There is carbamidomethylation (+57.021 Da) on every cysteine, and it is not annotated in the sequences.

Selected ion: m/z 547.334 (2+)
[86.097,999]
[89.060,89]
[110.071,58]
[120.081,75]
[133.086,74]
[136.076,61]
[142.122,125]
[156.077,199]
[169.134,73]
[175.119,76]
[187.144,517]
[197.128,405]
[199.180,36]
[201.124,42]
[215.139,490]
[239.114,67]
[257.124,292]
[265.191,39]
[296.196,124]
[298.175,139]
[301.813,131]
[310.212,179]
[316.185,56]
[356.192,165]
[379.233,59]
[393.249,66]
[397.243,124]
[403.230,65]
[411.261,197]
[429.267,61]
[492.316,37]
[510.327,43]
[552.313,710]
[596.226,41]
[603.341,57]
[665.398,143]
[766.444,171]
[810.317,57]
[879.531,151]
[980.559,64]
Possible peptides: {"ITLTLPVVTH": "99%"}
PTMs: none
Elemental formula: C51H88N12O14
Monoisotopic mass: 1092.6543 Da
Bond coverage: 7 of 9
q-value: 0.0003
Precursor neutral mass: 1092.653 Da
Fragment ions:
[86.097,999] = Imm-L/I
[89.060,89] = ?
[110.071,58] = Imm-H
[120.081,75] = ?
[133.086,74] = ?
[136.076,61] = ?
[142.122,125] = ?
[156.077,199] = y1+
[169.134,73] = ?
[175.119,76] = ?
[187.144,517] = a2+
[197.128,405] = b2-H2O+
[199.180,36] = ?
[201.124,42] = internal VT
[215.139,490] = b2+
[239.114,67] = y2-H2O+
[257.124,292] = y2+
[265.191,39] = ?
[296.196,124] = internal PVV
[298.175,139] = internal TLT-H2O
[301.813,131] = ?
[310.212,179] = b3-H2O+
[316.185,56] = internal TLT
[356.192,165] = y3+
[379.233,59] = ?
[393.249,66] = ?
[397.243,124] = internal PVVT
[403.230,65] = ?
[411.261,197] = b4-H2O+
[429.267,61] = b4+
[492.316,37] = ?
[510.327,43] = ?
[552.313,710] = y5+
[596.226,41] = ?
[603.341,57] = ?
[665.398,143] = y6+
[766.444,171] = y7+
[810.317,57] = ?
[879.531,151] = y8+
[980.559,64] = ?

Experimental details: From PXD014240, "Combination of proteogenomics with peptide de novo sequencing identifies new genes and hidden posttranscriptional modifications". The biological material was derived from Sordaria macrospora. Proteins were cut into peptides with trypsin.